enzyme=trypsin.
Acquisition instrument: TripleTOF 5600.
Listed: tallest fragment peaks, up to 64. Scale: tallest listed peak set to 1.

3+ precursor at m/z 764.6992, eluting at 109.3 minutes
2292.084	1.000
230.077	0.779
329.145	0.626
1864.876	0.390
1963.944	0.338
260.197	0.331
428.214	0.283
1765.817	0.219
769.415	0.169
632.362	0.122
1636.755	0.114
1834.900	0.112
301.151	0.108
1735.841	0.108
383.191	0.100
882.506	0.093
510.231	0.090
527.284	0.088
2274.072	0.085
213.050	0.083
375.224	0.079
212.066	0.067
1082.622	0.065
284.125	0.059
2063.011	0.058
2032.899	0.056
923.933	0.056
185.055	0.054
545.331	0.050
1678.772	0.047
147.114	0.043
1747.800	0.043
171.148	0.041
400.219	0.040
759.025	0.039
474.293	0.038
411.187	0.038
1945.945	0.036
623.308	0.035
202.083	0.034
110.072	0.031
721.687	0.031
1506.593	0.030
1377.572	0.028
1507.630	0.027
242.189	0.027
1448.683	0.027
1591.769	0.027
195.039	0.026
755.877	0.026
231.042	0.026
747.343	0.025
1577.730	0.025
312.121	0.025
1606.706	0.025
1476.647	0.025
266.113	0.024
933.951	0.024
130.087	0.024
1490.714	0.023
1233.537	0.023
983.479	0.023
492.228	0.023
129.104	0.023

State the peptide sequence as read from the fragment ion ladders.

The neutral mass calculated from the precursor m/z 764.6992 and charge 3+ is 2291.076 Da.

In the y series, reading runs from the C-terminus and begins at water plus a proton (19.018):
y1 147.114: +128.096 = K
y2 260.197: +113.083 = L/I
y3 375.224: +115.027 = D
y4 474.293: +99.069 = V
y5 545.331: +71.038 = A
y6 632.362: +87.031 = S
y7 769.415: +137.053 = H
y8 882.506: +113.091 = L/I
y10 1082.622: +200.116 = a gap that could be L/I + S, or T + V
y11 1490.714: +408.092 = C(+305.07)
y12 1577.730: +87.016 = S
y13 1678.772: +101.042 = T
y14 1765.817: +87.045 = S
y15 1864.876: +99.059 = V
y16 1963.944: +99.068 = V
y17 2063.011: +99.067 = V
MH+ exceeds the last y ion by 229.07, corresponding to a gap that could be D + N

The b series goes from the N-terminus, and its starting value is a proton (1.007):
b2 230.077: +229.070 = a gap that could be D + N
b3 329.145: +99.068 = V
b4 428.214: +99.069 = V
b5 527.284: +99.070 = V
b ion 2032.899: +1505.615 = an open gap
From the final b ion to the whole peptide (MH+ minus water): 241.17 = a gap that could be K + L/I

So far the sequence reads [gap 229.070]VVVSTSC(gsh)[gap 200.116]LHSAVDLK, with masses in place of the unread parts. Any L could be I.

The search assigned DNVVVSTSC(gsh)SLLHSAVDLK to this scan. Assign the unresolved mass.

DN accounts for the 229.070 gap (calc. 229.070).
SL accounts for the 200.116 gap (calc. 200.116).
Whole peptide: calculated 2291.077 Da, measured 2291.076.

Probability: 90%
Peaks accounted for:
- 147.114: y1 +K
- 260.197: y2 +L
- 375.224: y3 +D
- 474.293: y4 +V
- 545.331: y5 +A
- 632.362: y6 +S
- 769.415: y7 +H
- 882.506: y8 +L
- 1082.622: y10 +SL
- 1490.714: y11 +C(gsh)
- 1577.730: y12 +S
- 1678.772: y13 +T
- 1765.817: y14 +S
- 1864.876: y15 +V
- 1963.944: y16 +V
- 2063.011: y17 +V
- 230.077: b2 +DN
- 329.145: b3 +V
- 428.214: b4 +V
- 527.284: b5 +V
- 2032.899: b17
- 129.104: y1-H2O
- 130.087: y1-NH3
- 1747.800: y14-H2O
- 923.933: y15-H2O²⁺
- 1945.945: y16-H2O
- 212.066: b2-H2O
- 213.050: b2-NH3
- 312.121: b3-NH3
- 411.187: b4-NH3
- 202.083: a2
- 301.151: a3
- 400.219: a4
- 759.025: p-NH3³⁺
- 2292.084: p
- 110.072: imm H